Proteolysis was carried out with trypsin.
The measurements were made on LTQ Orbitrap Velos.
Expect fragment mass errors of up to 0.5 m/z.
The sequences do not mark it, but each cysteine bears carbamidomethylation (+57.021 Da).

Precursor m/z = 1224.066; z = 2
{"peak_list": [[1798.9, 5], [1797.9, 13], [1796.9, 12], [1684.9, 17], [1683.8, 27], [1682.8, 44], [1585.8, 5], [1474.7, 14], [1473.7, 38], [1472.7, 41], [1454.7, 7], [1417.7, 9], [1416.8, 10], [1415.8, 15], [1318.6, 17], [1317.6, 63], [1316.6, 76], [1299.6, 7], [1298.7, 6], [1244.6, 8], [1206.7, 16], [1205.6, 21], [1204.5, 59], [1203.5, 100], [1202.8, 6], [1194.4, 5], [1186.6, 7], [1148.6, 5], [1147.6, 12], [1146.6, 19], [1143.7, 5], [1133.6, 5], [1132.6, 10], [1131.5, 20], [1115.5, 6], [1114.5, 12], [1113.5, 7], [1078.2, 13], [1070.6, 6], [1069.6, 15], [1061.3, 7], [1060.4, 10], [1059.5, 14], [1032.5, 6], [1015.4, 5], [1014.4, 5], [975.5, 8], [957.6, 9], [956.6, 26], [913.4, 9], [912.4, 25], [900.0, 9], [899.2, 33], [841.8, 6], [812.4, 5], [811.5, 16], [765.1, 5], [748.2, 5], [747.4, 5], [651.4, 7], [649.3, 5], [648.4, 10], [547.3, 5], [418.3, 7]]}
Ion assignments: 418.3: y3 +KDR, 547.3: y4 +E, 648.4: y5 +T, 811.5: y6 +Y, 912.4: y7 +T, 1059.5: y8 +F, 1146.6: y9 +S, 1203.5: y10 +G, 1316.6: y11 +I, 1415.8: y12 +V, 1472.7: y13 +G, 1585.8: y14 +L, 1682.8: y15 +P, 1796.9: y16 +N, 899.2: y16^2, 956.6: y17^2 +D, 1078.2: y19^2 +QD, 765.1: b6, 975.5: b8 +PL, 1032.5: b9 +G, 1131.5: b10 +V, 1244.6: b11 +I, 1186.6: y10-17, 1298.7: y11-18, 1299.6: y11-17, 1454.7: y13-18, 747.4: b6-18, 748.2: b6-17, 1014.4: b9-18, 1113.5: b10-18, 1114.5: b10-17, 649.3: y5 M+1, 812.4: y6 M+1, 913.4: y7 M+1, 1060.4: y8 M+1, 1115.5: b10-17 M+1, 1132.6: b10 M+1, 1147.6: y9 M+1, 1204.5: y10 M+1, 1317.6: y11 M+1, 1416.8: y12 M+1, 1473.7: y13 M+1, 1683.8: y15 M+1, 1797.9: y16 M+1
Top candidate: YEQDDNPLGVIGSFTYTEKDR
Reliability: 0.99
Not ruled out: none
Elemental formula: C107H159N27O39; Theoretical neutral mass: 2446.1288 Da; Matched intensity: 82%; Backbone bonds with an ion: 16 of 20; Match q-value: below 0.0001; Residues the ladder does not order: Y1-E2, Q3-D4, K19-R21